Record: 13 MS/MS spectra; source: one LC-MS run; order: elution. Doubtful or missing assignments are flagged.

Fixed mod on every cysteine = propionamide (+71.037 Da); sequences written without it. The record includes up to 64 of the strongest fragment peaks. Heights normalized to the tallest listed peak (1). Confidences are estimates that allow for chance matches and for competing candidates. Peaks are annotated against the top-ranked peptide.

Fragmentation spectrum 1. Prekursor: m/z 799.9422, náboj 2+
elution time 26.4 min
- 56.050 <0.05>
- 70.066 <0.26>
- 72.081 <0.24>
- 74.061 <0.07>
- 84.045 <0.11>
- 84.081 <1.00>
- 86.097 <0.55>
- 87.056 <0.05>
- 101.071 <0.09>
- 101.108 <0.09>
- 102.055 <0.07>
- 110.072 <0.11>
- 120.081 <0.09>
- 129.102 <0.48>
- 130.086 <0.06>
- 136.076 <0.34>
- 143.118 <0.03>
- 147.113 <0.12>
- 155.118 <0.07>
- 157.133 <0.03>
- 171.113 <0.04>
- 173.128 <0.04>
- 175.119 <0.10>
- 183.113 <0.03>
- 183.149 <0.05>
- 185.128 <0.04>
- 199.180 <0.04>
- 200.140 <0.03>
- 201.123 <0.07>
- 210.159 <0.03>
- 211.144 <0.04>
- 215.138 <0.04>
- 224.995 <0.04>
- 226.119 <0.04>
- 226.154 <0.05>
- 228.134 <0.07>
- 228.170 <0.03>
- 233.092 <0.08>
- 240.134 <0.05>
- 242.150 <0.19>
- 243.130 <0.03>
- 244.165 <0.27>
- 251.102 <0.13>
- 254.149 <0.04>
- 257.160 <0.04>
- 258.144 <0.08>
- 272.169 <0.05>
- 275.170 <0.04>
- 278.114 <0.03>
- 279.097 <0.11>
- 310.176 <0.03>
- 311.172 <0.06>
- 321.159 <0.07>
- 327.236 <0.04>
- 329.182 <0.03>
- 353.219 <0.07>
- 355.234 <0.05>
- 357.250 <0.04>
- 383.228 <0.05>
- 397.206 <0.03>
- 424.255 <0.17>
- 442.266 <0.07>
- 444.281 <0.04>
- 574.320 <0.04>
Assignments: no ion series assigned
Peptide: unknown

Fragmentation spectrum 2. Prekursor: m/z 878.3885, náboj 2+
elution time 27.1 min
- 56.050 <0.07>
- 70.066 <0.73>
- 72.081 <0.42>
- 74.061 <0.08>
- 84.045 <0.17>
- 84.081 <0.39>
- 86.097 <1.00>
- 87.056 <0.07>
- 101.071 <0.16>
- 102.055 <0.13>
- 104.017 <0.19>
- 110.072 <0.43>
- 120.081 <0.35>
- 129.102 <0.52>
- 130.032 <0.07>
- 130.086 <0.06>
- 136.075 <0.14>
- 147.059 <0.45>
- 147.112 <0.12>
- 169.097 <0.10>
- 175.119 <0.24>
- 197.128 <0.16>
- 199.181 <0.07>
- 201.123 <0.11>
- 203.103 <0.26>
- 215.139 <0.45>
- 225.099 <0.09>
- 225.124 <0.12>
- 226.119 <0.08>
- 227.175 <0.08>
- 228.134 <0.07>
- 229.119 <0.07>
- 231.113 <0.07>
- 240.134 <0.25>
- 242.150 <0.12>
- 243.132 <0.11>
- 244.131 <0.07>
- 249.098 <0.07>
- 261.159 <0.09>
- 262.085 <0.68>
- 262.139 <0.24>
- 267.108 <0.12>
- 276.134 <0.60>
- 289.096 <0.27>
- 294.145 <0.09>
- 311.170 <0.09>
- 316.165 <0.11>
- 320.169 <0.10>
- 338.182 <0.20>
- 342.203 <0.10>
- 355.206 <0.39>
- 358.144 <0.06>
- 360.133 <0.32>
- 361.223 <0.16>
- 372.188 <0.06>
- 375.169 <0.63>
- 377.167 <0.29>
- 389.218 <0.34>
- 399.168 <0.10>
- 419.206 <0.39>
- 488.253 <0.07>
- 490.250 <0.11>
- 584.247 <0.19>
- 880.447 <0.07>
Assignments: 175.119 y1 +R, 419.206 y3 +PM(+15.99), 243.132 b2 +EI, 355.206 y3-CH4SO, 225.124 b2-H2O, 399.168 b3-H2O, 584.247 b5-H2O, 102.055 a1, 215.139 a2, 360.133 int(CNA), 70.066 immonium P, 74.061 immonium T, 84.045 immonium E-H2O, 86.097 immonium L/I, 87.056 immonium N, 136.075 immonium Y
Peptide: EICNAYTELNDPM(+15.99)R (0.60)

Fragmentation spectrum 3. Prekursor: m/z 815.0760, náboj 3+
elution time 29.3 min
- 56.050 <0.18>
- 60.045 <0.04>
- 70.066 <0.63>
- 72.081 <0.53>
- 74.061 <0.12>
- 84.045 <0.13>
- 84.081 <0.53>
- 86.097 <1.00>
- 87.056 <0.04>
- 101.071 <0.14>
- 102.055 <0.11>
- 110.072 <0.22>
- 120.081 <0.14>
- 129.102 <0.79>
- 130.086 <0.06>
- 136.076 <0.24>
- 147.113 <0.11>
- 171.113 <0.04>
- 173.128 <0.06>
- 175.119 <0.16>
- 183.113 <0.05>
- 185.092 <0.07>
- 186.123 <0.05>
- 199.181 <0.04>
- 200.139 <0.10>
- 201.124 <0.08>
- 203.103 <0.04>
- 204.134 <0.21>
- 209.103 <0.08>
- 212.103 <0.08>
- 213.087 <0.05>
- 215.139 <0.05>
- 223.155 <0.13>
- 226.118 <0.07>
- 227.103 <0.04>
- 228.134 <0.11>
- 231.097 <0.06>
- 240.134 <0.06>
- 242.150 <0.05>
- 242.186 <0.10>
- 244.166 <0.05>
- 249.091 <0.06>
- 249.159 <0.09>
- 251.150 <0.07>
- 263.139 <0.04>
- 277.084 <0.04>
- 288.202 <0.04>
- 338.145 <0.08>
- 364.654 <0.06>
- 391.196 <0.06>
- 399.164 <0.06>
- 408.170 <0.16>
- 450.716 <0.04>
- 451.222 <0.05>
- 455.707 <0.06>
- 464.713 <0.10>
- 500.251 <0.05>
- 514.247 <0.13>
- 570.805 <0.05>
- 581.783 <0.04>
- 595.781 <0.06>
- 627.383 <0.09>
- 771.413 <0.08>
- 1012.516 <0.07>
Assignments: 147.113 y1 +K, 74.061 y1++, 204.134 y2 +G, 1012.516 y10, 570.805 y11++ +K, 277.084 b2 +M(+15.99)E, 364.654 b6++, 408.170 b7++ +S, 464.713 b8++ +I, 514.247 b9++ +V, 595.781 b10++ +Y, 129.102 y1-H2O, 130.086 y1-NH3, 186.123 y2-H2O, 213.087 b2-CH4SO, 399.164 b7-H2O++, 455.707 b8-H2O++, 249.091 a2, 173.128 int(SI-CO), 183.113 int(SI-H2O), 185.092 int(PS), 201.124 int(SI), 242.186 int(LK), 263.139 int(VY), 391.196 int(FGSV), 60.045 immonium S, 70.066 immonium P, 72.081 immonium V, 84.045 immonium E-H2O, 84.081 immonium K-NH3, 86.097 immonium L/I, 102.055 immonium E, 110.072 immonium H, 120.081 immonium F, 136.076 immonium Y
Peptide: M(+15.99)EKGEHSIVYLKPSYAFGSVGK (0.90)
Residues the ladder does not order: M1-E2, K3-H6, P13-V20

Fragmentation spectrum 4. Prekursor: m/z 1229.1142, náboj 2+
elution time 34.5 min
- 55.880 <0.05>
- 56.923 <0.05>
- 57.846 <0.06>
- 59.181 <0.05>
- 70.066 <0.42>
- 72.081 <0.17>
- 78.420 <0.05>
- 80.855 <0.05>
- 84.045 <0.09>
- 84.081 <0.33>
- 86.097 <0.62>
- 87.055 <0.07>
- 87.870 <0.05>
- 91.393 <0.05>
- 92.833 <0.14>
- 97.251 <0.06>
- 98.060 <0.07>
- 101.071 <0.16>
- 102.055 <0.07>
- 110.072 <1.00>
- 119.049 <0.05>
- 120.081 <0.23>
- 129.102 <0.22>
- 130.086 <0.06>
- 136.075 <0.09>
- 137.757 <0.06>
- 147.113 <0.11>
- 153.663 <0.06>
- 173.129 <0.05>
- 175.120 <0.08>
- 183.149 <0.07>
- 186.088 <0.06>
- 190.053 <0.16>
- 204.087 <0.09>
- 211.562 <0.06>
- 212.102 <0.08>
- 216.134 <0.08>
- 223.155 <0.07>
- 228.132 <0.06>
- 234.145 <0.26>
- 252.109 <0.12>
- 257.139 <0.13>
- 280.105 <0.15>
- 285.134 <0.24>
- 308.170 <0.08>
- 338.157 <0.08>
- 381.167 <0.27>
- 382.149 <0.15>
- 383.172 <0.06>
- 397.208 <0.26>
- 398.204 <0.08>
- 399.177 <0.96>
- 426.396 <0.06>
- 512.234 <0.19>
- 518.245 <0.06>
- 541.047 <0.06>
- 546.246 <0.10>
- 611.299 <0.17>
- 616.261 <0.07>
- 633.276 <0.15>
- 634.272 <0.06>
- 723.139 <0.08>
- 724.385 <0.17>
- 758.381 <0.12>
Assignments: 147.113 y1 +K, 234.145 y2 +S, 397.208 y3 +Y, 512.234 y4 +D, 611.299 y5 +V, 724.385 y6 +L, 399.177 b3 +FNH, 546.246 b4 +F, 633.276 b5 +S, 129.102 y1-H2O, 130.086 y1-NH3, 216.134 y2-H2O, 381.167 b3-H2O, 382.149 b3-NH3, 228.132 int(LN), 252.109 int(NH), 257.139 int(HF-CO), 285.134 int(HF), 308.170 int(GHI), 72.081 immonium V, 84.081 immonium K-NH3, 86.097 immonium L/I, 87.055 immonium N, 110.072 immonium H, 120.081 immonium F, 136.075 immonium Y
Peptide: FNHFSLTLNTNHGHILVDYSK (0.90)
Residues the ladder does not order: F1-H3, L6-I15

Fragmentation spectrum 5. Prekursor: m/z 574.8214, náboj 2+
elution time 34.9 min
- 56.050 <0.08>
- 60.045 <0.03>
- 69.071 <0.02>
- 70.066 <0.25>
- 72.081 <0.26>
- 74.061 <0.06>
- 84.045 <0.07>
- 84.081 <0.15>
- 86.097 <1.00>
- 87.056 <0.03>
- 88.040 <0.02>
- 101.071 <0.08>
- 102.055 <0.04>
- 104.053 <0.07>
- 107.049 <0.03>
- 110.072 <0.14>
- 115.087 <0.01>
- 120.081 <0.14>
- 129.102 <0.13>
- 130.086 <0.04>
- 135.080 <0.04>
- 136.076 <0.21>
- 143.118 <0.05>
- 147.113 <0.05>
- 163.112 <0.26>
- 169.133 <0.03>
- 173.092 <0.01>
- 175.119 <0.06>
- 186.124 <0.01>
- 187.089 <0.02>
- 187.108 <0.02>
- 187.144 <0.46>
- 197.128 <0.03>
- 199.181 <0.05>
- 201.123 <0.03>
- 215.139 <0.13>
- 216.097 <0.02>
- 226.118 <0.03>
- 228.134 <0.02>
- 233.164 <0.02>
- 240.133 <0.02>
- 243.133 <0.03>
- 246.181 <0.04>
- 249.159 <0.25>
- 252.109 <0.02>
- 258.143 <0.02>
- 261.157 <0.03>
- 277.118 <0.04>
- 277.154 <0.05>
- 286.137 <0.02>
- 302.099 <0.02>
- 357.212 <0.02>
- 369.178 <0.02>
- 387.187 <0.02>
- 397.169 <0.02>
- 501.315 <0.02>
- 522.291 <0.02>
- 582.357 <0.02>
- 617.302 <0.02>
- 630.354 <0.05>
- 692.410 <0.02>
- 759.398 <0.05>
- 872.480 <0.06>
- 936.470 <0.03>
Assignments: 175.119 y1 +R, 501.315 y4 +LNV, 630.354 y5 +E, 759.398 y6 +E, 872.480 y7 +I, 277.154 b2 +YI, 249.159 a2, 72.081 immonium V, 84.045 immonium E-H2O, 86.097 immonium L/I, 87.056 immonium N, 102.055 immonium E, 136.076 immonium Y
Peptide: YIIEELNVR (0.70)

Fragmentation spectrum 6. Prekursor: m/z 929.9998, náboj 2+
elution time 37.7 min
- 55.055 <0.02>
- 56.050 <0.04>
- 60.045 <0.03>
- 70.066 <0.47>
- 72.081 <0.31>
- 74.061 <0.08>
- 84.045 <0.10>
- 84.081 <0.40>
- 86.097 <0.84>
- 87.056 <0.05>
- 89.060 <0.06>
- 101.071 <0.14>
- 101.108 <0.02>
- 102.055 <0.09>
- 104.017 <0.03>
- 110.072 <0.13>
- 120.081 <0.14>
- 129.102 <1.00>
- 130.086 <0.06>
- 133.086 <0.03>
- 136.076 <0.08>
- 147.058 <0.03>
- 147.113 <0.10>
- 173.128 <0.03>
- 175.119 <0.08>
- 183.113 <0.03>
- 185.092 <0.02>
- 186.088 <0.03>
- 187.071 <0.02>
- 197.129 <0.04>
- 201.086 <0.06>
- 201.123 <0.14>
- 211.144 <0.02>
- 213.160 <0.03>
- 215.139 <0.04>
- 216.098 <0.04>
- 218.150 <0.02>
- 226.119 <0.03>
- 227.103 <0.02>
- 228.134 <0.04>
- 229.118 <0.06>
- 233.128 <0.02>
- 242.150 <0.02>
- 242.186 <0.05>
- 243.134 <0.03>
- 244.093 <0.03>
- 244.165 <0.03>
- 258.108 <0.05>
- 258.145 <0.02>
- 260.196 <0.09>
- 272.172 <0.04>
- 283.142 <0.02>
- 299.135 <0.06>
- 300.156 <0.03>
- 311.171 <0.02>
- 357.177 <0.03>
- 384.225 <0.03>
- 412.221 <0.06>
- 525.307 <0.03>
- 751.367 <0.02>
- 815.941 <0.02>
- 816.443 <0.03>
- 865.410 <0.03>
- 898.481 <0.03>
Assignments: 147.113 y1 +K, 260.196 y2 +L, 751.367 y6, 865.410 y7 +N, 815.941 y14++, 229.118 b2 +DL, 129.102 y1-H2O, 130.086 y1-NH3, 242.186 y2-H2O, 201.123 a2, 299.135 int(PSN), 412.221 int(PSNL), 60.045 immonium S, 70.066 immonium P, 74.061 immonium T, 84.081 immonium K-NH3, 86.097 immonium L/I, 87.056 immonium N, 101.108 immonium K, 816.443 y14++ 13C
Peptide: DLKPSNLLINTTCDLK (0.75) or DLKPSNLLLNTTCDLK (0.10)

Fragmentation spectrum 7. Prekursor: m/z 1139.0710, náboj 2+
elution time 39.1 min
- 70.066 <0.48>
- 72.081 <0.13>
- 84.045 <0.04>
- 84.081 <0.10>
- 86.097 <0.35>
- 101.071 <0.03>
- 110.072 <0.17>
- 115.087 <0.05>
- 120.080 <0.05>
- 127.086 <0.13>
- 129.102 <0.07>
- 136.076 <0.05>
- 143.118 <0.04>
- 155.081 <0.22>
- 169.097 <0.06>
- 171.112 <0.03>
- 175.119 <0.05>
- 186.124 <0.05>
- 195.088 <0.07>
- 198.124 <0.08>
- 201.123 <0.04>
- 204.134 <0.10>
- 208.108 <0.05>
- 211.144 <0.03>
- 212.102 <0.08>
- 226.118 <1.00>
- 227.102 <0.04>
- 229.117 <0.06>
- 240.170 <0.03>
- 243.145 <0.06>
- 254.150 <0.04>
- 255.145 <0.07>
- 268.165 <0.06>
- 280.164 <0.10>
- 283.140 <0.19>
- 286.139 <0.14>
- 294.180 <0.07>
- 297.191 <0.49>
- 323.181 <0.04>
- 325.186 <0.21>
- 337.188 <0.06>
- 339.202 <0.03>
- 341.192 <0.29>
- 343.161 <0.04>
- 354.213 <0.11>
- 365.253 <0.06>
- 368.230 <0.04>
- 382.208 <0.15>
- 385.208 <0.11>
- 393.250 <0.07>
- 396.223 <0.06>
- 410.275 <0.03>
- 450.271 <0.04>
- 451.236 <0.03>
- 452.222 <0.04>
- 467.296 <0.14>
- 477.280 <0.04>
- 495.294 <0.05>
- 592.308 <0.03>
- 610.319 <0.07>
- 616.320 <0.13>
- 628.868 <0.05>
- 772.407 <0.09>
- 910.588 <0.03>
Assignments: 204.134 y2 +GK, 341.192 y3 +H, 616.320 y5 +FQ, 772.407 y7 +GV, 155.081 b2 +GP, 226.118 b3 +A, 325.186 b4 +V, 382.208 b5 +G, 495.294 b6 +I, 610.319 b7 +D, 129.102 y1-H2O, 186.124 y2-H2O, 323.181 y3-H2O, 452.222 y4-NH3, 208.108 b3-H2O, 477.280 b6-H2O, 592.308 b7-H2O, 127.086 a2, 198.124 a3, 297.191 a4, 354.213 a5, 467.296 a6, 143.118 int(AV-CO), 169.097 int(PA), 171.112 int(AV), 195.088 int(HG), 201.123 int(ID-CO), 229.117 int(ID), 268.165 int(PAV), 286.139 int(GID), 385.208 int(VGID), 70.066 immonium P, 72.081 immonium V, 84.045 immonium Q-NH3, 84.081 immonium K-NH3, 86.097 immonium L/I, 101.071 immonium Q, 110.072 immonium H, 120.080 immonium F, 136.076 immonium Y
Peptide: GPAVGIDLGTTYSCVGVFQHGK (0.90)
Residues the ladder does not order: G1-P2, L8-V15, G16-V17, F18-Q19, G21-K22

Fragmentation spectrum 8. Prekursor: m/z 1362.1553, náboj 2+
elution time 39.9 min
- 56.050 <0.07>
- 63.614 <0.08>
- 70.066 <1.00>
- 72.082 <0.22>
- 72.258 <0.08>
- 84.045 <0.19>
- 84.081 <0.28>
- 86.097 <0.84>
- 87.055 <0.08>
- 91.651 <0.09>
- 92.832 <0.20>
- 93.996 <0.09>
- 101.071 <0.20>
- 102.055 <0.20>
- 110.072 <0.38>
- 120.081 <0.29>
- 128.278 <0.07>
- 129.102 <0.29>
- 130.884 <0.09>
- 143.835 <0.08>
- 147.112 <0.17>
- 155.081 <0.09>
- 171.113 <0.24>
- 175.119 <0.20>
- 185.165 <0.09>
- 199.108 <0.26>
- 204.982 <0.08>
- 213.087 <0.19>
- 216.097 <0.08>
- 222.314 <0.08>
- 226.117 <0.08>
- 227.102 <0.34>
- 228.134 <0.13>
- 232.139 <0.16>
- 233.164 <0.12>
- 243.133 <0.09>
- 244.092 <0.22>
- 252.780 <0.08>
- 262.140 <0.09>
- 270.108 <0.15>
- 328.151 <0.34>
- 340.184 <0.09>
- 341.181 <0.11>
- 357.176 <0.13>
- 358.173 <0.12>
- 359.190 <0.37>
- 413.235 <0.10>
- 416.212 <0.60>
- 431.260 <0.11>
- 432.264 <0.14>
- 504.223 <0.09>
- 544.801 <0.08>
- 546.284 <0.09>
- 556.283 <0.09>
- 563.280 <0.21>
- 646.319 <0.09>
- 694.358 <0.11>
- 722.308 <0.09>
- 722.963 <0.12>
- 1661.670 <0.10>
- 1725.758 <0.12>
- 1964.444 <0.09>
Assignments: 147.112 y1 +K, 262.140 y2 +D, 359.190 y3 +P, 416.212 y4 +G, 563.280 y5 +F, 199.108 b2 +TP, 328.151 b3 +E, 129.102 y1-H2O, 341.181 y3-H2O, 646.319 y6-CH4SO, 171.113 a2, 155.081 int(GP), 213.087 int(PD), 216.097 int(DQ-CO), 227.102 int(PE), 228.134 int(LN), 243.133 int(EL), 244.092 int(DQ), 270.108 int(GPD), 340.184 int(PEL), 357.176 int(ELN), 70.066 immonium P, 84.045 immonium E-H2O, 84.081 immonium K-NH3, 86.097 immonium L/I, 87.055 immonium N, 101.071 immonium Q, 102.055 immonium E, 110.072 immonium H, 120.081 immonium F
Peptide: TPELNLDQFHDKTPYTIM(+15.99)FGPDK (0.90)
Residues the ladder does not order: T1-P2, L4-M18

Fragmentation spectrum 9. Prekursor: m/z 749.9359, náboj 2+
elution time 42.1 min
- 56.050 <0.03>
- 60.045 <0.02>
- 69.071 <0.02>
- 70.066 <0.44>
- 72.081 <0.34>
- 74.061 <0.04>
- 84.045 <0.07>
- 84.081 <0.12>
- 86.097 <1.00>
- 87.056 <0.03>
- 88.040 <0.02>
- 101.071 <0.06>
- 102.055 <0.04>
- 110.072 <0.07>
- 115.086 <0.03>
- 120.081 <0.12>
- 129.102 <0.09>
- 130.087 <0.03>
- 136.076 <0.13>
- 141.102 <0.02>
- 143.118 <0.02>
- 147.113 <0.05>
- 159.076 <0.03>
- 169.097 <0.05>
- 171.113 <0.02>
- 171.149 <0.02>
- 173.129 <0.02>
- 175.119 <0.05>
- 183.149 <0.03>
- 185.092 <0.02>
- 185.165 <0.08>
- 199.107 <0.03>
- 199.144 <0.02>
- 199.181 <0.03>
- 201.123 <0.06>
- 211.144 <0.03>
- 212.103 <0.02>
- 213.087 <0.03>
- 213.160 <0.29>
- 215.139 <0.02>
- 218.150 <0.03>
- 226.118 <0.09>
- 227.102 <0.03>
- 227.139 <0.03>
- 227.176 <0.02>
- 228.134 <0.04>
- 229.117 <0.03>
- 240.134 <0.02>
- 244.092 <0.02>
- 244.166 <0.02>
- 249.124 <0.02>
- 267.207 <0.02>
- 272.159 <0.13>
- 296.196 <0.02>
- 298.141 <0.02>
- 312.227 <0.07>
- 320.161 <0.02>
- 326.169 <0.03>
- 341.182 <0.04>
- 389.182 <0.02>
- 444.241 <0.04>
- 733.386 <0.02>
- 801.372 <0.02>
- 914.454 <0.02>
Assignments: 147.113 y1 +K, 733.386 y6, 213.160 b2 +VL, 312.227 b3 +V, 129.102 y1-H2O, 130.087 y1-NH3, 185.165 a2, 143.118 int(GI-CO), 171.113 int(GI), 171.149 int(VV-CO), 199.144 int(VV), 199.181 int(LL-CO), 227.176 int(LL), 228.134 int(VGA), 72.081 immonium V, 84.045 immonium E-H2O, 84.081 immonium K-NH3, 86.097 immonium L/I, 102.055 immonium E
Peptide: VLVVGAGGIGCELLK (0.90)
Residues the ladder does not order: V1-L2, V4-I9, G10-L14

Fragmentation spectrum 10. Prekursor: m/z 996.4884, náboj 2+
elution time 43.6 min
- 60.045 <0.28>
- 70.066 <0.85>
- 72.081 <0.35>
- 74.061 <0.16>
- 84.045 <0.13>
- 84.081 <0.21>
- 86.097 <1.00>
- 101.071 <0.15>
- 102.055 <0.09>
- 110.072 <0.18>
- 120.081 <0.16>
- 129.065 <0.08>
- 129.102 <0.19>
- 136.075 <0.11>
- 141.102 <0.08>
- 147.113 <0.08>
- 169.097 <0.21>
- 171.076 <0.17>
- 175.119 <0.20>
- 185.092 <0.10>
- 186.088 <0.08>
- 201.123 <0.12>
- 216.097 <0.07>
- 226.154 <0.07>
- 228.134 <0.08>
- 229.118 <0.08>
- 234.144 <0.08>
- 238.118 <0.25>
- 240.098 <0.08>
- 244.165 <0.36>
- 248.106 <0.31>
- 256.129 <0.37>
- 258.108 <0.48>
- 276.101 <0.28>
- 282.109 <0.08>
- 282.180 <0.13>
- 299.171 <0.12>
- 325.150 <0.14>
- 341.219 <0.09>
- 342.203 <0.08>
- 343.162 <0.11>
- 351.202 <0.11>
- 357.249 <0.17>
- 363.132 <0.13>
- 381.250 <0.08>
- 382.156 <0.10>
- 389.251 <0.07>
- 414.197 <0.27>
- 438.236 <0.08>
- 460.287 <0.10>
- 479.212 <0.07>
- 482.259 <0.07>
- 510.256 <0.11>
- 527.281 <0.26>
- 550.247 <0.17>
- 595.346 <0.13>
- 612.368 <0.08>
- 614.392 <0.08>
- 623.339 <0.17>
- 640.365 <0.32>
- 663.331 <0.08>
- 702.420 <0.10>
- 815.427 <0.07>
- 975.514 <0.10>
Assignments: 175.119 y1 +R, 389.251 y3 +TL, 460.287 y4 +A, 702.420 y6 +LE, 975.514 y9 +SAD, 815.427 y16++, 276.101 b2 +TC, 363.132 b3 +S, 74.061 a1, 248.106 a2, 238.118 int(SPA-H2O), 256.129 int(SPA), 343.162 int(SPAS), 60.045 immonium S, 70.066 immonium P, 84.045 immonium E-H2O, 86.097 immonium L/I, 101.071 immonium Q, 102.055 immonium E
Peptide: TCSPASLSQASADLEATLR (0.90)
Residues the ladder does not order: T1-C2, P4-A10, S11-D13, L14-E15, T17-L18

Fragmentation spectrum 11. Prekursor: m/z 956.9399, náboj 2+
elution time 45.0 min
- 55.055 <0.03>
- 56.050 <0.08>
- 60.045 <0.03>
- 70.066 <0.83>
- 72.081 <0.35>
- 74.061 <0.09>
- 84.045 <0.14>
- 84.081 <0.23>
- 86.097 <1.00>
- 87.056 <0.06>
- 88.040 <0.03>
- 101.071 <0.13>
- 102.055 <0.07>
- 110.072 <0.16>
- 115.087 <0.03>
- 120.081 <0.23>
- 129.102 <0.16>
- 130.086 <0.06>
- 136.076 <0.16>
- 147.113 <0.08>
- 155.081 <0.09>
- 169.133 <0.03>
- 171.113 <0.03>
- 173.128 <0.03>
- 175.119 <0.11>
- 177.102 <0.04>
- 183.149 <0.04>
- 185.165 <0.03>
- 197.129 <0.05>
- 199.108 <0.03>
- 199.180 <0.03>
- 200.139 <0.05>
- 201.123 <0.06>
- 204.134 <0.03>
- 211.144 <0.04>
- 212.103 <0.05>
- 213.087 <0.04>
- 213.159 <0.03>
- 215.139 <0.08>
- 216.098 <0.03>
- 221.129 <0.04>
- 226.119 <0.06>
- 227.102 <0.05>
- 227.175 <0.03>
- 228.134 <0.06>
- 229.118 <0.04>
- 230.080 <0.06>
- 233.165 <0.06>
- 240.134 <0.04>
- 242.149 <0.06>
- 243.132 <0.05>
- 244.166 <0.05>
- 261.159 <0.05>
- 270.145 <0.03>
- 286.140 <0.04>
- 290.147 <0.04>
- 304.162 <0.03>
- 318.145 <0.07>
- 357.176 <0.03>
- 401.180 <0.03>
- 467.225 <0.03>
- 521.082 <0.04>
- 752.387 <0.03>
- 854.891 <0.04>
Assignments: no ion series assigned
Peptide: unidentified

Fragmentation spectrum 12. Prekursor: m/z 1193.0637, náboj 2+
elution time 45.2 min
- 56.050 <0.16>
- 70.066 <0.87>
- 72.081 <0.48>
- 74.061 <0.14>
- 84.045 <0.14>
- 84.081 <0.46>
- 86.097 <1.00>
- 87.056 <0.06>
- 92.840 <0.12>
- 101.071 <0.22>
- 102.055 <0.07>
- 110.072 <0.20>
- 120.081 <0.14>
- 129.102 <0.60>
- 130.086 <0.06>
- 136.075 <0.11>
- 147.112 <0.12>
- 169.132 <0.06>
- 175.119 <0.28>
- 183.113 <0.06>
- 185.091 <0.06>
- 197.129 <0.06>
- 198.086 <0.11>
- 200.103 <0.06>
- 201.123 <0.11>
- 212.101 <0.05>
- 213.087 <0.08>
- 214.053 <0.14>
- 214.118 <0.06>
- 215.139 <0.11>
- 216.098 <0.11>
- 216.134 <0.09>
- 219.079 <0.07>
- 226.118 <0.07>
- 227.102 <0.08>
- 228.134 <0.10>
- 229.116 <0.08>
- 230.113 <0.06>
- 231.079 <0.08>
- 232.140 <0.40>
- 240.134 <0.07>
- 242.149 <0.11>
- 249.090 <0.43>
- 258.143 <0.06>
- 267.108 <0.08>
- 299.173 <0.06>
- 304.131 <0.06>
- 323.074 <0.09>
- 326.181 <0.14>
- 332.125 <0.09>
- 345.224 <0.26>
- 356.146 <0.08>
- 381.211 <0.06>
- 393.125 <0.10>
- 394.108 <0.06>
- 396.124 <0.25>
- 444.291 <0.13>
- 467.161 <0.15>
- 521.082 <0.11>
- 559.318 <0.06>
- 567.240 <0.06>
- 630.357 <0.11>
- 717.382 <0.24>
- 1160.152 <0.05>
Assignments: 175.119 y1 +R, 232.140 y2 +G, 345.224 y3 +L, 444.291 y4 +V, 559.318 y5 +D, 630.357 y6 +A, 717.382 y7 +S, 249.090 b2 +TM(+15.99), 396.124 b3 +M(+15.99), 467.161 b4 +A, 185.091 b2-CH4SO, 231.079 b2-H2O, 332.125 b3-CH4SO, 74.061 a1, 240.134 int(GSI-H2O), 258.143 int(GSI), 299.173 int(NAL), 393.125 int(M(+15.99)AC), 72.081 immonium V, 84.045 immonium Q-NH3, 86.097 immonium L/I, 87.056 immonium N, 101.071 immonium Q
Peptide: TM(+15.99)M(+15.99)ACGGSIQTSVNALSADVLGR (0.90)
Residues the ladder does not order: T1-M2, C5-L16

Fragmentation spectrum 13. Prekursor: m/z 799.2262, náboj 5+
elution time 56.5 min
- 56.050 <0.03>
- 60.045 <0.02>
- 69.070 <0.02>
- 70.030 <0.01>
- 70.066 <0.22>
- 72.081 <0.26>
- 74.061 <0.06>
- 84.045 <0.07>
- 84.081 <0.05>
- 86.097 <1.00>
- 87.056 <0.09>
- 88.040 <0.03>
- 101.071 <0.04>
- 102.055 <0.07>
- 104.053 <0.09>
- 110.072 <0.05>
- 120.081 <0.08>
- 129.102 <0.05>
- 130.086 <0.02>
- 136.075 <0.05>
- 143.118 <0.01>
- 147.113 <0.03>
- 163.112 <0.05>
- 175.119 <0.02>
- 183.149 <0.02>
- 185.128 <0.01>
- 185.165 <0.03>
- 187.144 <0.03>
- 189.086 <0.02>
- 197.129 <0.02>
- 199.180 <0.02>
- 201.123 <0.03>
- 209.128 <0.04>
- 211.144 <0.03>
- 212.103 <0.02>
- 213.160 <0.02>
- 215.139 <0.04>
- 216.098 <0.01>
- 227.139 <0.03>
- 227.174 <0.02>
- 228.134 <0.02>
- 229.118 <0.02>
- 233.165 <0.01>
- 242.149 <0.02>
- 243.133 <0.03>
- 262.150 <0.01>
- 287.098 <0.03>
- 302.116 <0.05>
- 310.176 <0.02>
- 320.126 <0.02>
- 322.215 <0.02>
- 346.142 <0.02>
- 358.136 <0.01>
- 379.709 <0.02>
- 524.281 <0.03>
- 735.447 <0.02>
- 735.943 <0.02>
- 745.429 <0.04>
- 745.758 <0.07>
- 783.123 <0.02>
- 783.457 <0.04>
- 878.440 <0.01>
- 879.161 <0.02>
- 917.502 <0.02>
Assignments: 147.113 y1 +K, 74.061 y1++, 310.176 y2 +Y, 735.447 y12++, 745.429 y19+++, 783.123 y20+++ +L, 287.098 b3 +DGN, 358.136 b4 +A, 129.102 y1-H2O, 130.086 y1-NH3, 88.040 a1, 183.149 int(LP-CO), 185.128 int(AL), 187.144 int(TL-CO), 197.129 int(TL-H2O), 199.180 int(LL-CO), 201.123 int(LD-CO), 211.144 int(LP), 215.139 int(TL), 216.098 int(ASG), 227.174 int(LL), 229.118 int(LD), 242.149 int(LQ), 243.133 int(LE), 60.045 immonium S, 70.066 immonium P, 72.081 immonium V, 84.045 immonium E-H2O, 84.081 immonium K-NH3, 86.097 immonium L/I, 87.056 immonium N, 101.071 immonium Q, 102.055 immonium E, 136.075 immonium Y, 735.943 y12++ 13C, 745.758 y19+++ 13C, 783.457 y20+++ 13C
Peptide: DGNASGTTLLEALDCILPPTRPTDKPLRLPLQDVYK (0.60)

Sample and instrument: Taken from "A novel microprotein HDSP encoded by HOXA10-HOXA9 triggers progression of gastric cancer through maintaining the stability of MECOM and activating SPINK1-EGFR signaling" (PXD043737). Origin (species): Homo sapiens. Protease used: trypsin. Spectra were acquired by HCD fragmentation; the instrument was Q Exactive HF.